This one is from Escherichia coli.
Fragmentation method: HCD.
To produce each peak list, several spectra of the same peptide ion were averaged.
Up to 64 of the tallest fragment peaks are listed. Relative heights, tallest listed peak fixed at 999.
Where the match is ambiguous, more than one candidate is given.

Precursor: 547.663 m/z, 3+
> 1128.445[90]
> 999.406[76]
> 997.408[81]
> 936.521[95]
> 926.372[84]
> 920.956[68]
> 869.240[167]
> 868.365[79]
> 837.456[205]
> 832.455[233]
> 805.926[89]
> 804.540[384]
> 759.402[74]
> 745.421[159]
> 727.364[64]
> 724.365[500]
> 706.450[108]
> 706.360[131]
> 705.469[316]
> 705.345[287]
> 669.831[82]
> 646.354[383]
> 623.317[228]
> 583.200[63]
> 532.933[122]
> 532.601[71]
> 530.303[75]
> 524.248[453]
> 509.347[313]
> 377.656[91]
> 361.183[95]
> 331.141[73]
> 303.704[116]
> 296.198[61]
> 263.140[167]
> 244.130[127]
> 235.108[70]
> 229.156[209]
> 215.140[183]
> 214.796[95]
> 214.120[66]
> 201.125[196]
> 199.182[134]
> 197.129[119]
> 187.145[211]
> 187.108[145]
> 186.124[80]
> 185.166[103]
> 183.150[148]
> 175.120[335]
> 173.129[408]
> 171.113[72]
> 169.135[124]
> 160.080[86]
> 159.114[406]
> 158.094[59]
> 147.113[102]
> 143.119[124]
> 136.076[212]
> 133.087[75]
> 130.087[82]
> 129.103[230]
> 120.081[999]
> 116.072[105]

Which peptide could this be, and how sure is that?
1) KGLPIPVVITVYADR 0.99

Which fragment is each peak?
175.120 y1 | 361.183 y3 | 524.248 y4 | 623.317 y5 | 724.365 y6 | 837.456 y7 | 936.521 y8 | 186.124 b2 | 509.347 b5 | 303.704 b6++ | 705.469 b7 | 804.540 b8 | 158.094 y1-NH3 | 706.360 y6-H2O | 296.198 internal PVV | 136.076 imm(Y)

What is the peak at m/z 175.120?
m/z 175.120, ion y1, the last residue (R), charge 1+.